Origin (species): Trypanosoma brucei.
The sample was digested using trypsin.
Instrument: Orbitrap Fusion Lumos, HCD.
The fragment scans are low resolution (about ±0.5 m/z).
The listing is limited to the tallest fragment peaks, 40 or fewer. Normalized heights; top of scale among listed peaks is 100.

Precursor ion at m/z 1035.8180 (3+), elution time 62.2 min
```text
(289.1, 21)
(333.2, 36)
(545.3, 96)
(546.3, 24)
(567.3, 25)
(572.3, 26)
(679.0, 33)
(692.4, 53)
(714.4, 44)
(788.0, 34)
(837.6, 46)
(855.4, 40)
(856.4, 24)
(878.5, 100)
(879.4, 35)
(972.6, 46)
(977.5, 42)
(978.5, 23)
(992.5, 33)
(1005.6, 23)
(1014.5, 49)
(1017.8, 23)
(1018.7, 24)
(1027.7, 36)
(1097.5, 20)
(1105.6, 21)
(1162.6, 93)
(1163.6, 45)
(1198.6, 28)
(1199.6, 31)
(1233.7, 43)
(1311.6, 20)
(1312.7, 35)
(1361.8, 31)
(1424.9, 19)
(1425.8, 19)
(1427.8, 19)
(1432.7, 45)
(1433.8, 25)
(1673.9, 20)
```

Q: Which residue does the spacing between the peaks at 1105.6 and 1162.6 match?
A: Subtraction gives 57.0, which matches the residue mass of glycine (G) (57.0).

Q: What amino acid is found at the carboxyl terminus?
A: R (arginine).

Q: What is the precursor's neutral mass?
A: Using (m/z − 1.00728) × 3, the mass is 3104.432 Da.

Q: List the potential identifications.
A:
1. C[Carbamidomethyl]KPADPADPTSSEAFVAQAGQVWFPDSAR	99%

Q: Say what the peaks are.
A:
289.1: b2
333.2: y3
545.3: y5
546.3: y5 M+1
572.3: b5
679.0: b13^2+
692.4: y6
714.4: b14^2+
788.0: b15^2+
837.6: b16^2+
855.4: b8
856.4: b8 M+1
878.5: y7
879.4: y7 M+1
972.6: b19^2+
977.5: y8
978.5: y8 M+1
1105.6: y9
1162.6: y10
1163.6: y10 M+1
1198.6: b23-H2O^2+
1233.7: y11
1361.8: y12
1427.8: b14
1432.7: y13
1433.8: y13 M+1
1673.9: b16

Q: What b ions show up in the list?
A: b2, b5, b8, b13, b14, b15, b16 and b19.

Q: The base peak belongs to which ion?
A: Peak m/z 878.5 -> y7: the last 7 residues (WFPDSAR), charge 1+.

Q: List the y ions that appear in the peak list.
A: y3, y5, y6, y7, y8, y9, y10, y11, y12 and y13.

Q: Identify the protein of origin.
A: Acetyl-CoA carboxylase, putative (Tb08.10K10.720, Q57YR7), residues 1848 to 1876.